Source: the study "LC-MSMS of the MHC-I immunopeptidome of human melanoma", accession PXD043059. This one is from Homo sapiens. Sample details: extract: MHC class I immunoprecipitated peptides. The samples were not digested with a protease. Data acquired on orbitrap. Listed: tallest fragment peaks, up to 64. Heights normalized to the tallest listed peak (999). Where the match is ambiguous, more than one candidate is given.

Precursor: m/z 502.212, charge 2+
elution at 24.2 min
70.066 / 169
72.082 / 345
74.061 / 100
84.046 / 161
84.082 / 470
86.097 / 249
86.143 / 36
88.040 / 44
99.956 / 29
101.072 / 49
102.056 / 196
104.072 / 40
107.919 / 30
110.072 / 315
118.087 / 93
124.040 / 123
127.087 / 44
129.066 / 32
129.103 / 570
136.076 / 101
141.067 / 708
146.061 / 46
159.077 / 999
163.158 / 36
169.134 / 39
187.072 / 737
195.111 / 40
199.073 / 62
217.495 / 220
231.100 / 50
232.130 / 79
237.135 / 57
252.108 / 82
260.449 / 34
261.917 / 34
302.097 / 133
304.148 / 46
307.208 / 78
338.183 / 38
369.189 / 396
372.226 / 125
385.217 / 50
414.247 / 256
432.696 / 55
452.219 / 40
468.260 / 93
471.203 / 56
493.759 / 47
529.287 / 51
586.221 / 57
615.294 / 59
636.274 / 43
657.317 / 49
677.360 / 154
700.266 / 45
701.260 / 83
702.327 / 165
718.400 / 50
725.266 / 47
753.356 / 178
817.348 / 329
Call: GEDSM(+15.99)VHNV
Assignment confidence: confident, 99%
Mods: oxidation on M5 | Calculated mass: 1002.4077 Da | Intensity explained: 49% | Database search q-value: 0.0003 | Order not shown by the fragments: G1-E2
Peak annotations: 72.082 (imm V) | 84.046 (imm E-H2O) | 88.040 (imm D) | 102.056 (imm E) | 110.072 (imm H) | 118.087 (y1) | 159.077 (a2) | 187.072 (b2) | 232.130 (y2) | 237.135 (internal VH) | 252.108 (internal HN) | 302.097 (b3) | 369.189 (y3) | 468.260 (y4) | 471.203 (internal SM(+15.99)VH) | 615.294 (y5) | 702.327 (y6) | 753.356 (y7-CH4SO) | 817.348 (y7)